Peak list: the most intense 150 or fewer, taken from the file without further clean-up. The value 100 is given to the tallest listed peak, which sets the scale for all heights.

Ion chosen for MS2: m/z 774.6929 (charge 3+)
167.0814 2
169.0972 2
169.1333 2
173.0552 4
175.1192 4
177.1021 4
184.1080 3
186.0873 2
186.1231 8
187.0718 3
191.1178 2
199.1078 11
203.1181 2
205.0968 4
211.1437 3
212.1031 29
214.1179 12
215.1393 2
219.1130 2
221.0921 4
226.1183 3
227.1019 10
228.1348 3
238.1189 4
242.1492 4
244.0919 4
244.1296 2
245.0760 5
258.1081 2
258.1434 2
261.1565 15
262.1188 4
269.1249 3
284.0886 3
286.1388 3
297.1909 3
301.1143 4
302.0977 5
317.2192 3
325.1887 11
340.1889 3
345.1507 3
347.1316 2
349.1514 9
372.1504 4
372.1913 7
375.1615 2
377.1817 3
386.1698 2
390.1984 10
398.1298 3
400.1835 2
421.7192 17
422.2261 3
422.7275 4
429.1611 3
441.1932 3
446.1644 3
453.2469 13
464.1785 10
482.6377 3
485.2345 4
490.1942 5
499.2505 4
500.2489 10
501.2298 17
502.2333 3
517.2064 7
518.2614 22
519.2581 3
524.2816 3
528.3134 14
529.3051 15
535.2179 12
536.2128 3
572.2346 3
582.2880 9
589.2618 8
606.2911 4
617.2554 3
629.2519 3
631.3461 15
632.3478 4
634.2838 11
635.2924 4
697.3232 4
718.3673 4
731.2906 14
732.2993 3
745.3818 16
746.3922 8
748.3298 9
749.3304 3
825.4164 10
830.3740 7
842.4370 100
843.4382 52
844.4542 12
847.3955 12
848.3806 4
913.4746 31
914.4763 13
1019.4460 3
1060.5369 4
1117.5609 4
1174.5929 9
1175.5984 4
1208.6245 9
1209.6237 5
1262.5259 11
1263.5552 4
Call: YGQDAVNVGDEGGFAPNIQENK, probability 99%
Theoretical neutral mass: 2321.0560 Da
Residues the ladder does not order: Y1-G2, G9-D10, N21-K22
What each peak is:
ion	m/z
int AP	169.0972
int GD	173.0552
int GF-CO	177.1021
int PN-CO	184.1080
int GQ	186.0873
int VN-CO	186.1231
int DA	187.0718
int FA-CO	191.1178
int GF	205.0968
int PN	212.1031
int VN	214.1179
int FA	219.1130
b2	221.0921
int NI	228.1348
int IQ	242.1492
int QD	244.0919
y2-NH3	244.1296
int DE	245.0760
int QE	258.1081
y2	261.1565
int GGF	262.1188
int GDE-H2O	284.0886
int DAV	286.1388
int GQD	301.1143
int GDE	302.0977
int PNI	325.1887
b3	349.1514
int QEN	372.1504
y3-H2O	372.1913
int NVGD	386.1698
y3	390.1984
int DAVN	400.1835
y7 2+	421.7192
b4-H2O	446.1644
int PNIQ	453.2469
b4	464.1785
int NIQE	485.2345
y4-H2O	500.2489
y4-NH3	501.2298
y4-NH3 M+1	502.2333
b5-H2O	517.2064
y4	518.2614
b5	535.2179
int PNIQE	582.2880
a6	606.2911
b6-NH3	617.2554
y5	631.3461
y5 M+1	632.3478
b6	634.2838
b6 M+1	635.2924
b7-NH3	731.2906
b7-NH3 M+1	732.2993
y6	745.3818
b7	748.3298
b7 M+1	749.3304
y7-NH3	825.4164
b8-NH3	830.3740
y7	842.4370
y7 M+1	843.4382
b8	847.3955
y8	913.4746
y8 M+1	914.4763
b10	1019.4460
y9	1060.5369
y10	1117.5609
y11	1174.5929
y11 M+1	1175.5984
b13	1262.5259

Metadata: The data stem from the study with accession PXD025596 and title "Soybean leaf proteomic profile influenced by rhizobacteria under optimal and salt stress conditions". This sample is of Glycine max origin. Experimental condition: material: leaf; setting: growth chamber, vermiculite; time: 28 days after planting. Protease used: trypsin. The peptides were measured on Q Exactive HF.